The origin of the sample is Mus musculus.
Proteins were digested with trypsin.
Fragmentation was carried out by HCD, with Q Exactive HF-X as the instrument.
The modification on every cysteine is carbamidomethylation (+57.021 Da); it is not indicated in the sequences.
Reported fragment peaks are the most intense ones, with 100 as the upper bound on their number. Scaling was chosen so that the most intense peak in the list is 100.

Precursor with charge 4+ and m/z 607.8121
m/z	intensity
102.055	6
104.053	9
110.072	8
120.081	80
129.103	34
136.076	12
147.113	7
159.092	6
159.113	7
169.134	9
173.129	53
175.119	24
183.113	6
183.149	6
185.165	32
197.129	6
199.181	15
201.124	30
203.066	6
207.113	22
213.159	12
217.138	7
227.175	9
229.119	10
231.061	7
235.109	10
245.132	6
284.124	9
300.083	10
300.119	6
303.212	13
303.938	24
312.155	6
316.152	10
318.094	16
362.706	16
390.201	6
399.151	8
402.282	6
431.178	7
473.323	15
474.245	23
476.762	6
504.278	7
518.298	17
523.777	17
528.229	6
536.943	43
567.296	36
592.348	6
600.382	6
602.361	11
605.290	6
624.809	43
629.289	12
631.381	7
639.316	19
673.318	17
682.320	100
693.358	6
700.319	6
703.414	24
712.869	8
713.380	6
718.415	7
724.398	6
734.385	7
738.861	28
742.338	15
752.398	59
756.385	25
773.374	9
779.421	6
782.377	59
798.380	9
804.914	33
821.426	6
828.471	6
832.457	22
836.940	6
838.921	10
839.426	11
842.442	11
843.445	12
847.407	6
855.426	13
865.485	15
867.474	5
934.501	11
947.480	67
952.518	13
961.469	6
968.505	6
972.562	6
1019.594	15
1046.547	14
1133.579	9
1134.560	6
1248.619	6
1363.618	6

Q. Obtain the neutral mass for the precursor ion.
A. 2427.219 Da, found by subtracting 1.00728 from the m/z and multiplying the difference by 4.

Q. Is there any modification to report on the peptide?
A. No, nothing to report.

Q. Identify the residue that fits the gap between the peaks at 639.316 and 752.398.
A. Measured gap 113.082 versus residue mass 113.084: a match to leucine or isoleucine (L/I).

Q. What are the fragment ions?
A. immonium E at 102.055, immonium F at 120.081, LS-CO internal at 173.129, y1 at 175.119, LS-H2O internal at 183.113, LL-CO internal at 199.181, LS internal at 201.124, DS internal at 203.066, a2 at 207.113, LL internal at 227.175, LD internal at 229.119, DD internal at 231.061, b2 at 235.109, DDS-H2O internal at 300.083, y2 at 303.212, SLD internal at 316.152, DDS internal at 318.094, EFL internal at 390.201, y3 at 402.282, SLDD internal at 431.178, y4 at 473.323, y8 2+ at 474.245, b8 2+ at 476.762, KEFL internal at 518.298, y9 2+ at 523.777, y10 2+ at 567.296, y5 at 602.361, y11 2+ at 624.809, b5 at 639.316, y12-H2O 2+ at 673.318, y12 2+ at 682.320, y6 at 703.414, b6-H2O at 734.385, y13 2+ at 738.861, b6 at 752.398, y14-H2O 2+ at 773.374, y14 2+ at 782.377, y7 at 832.457, y15 2+ at 838.921, y15 2+ 13C at 839.426, b7 at 865.485, b8-H2O at 934.501, y8 at 947.480, b8 at 952.518, y9 at 1046.547, y10 at 1133.579, y11 at 1248.619, y12 at 1363.618

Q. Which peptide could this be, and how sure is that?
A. SFKEFLLSLDDSVDETEAVKR (confidence 99%)